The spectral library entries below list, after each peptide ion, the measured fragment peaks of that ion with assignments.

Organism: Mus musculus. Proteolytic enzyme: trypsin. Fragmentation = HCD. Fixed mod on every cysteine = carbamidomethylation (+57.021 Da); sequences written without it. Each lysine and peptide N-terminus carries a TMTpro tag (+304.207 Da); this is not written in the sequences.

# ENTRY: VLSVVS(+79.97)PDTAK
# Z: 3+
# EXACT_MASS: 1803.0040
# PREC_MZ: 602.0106
> 604.401 100 <b3>
> 451.321 91 <y1>
> 703.469 67 <b4>
> 522.359 65 <y2>
> 623.406 55 <y3>
> 738.434 40 <y4>
> 404.284 39 <b1>
> 517.368 36 <b2>
> 586.390 34 <b3-H2O>
> 685.458 34 <b4-H2O>
> 470.813 31
> 871.559 26 <b6-H3PO4>
> 531.384 21
> 167.082 18
> 675.474 16 <a4>
> 238.156 16
> 282.109 15
> 542.324 15
> 305.215 14 <intact tag>
> 310.104 13
> 418.300 13
> 381.178 13
> 583.842 13
> 720.423 12 <y4-H2O>
> 484.810 12
> 802.538 12 <b5>
> 502.292 12 <y7-H3PO4^2>
> 213.088 10 <internal PD>
> 230.171 10
> 376.289 10 <a1>
> 932.503 10
> 457.750 8
> 195.077 8
> 592.848 8
> 569.351 8 <parent-H3PO4^3>
> 1003.577 8 <y7-H3PO4>
> 563.348 7
> 409.242 6 <y5-H2O^2>
> 418.247 6 <y5^2>
> 914.492 6
> 393.142 6
> 835.486 6 <y5>
> 314.136 5 <internal PDT>
> 576.406 5 <a3>
> 388.289 5
> 493.287 5
> 411.152 5
> 365.147 5
> 443.753 5
> 657.464 5
> 185.093 5 <internal PD-CO>
> 390.305 5
> 181.616 4
> 452.758 4 <y6-H3PO4^2>
> 464.215 4
> 651.438 4
> 383.157 4
> 904.508 4 <y6-H3PO4>
> 598.249 3
> 464.179 3
> 296.125 3 <internal PDT-H2O>
> 233.181 3
> 578.850 3
> 482.226 3
END
Confidence: secure, 99%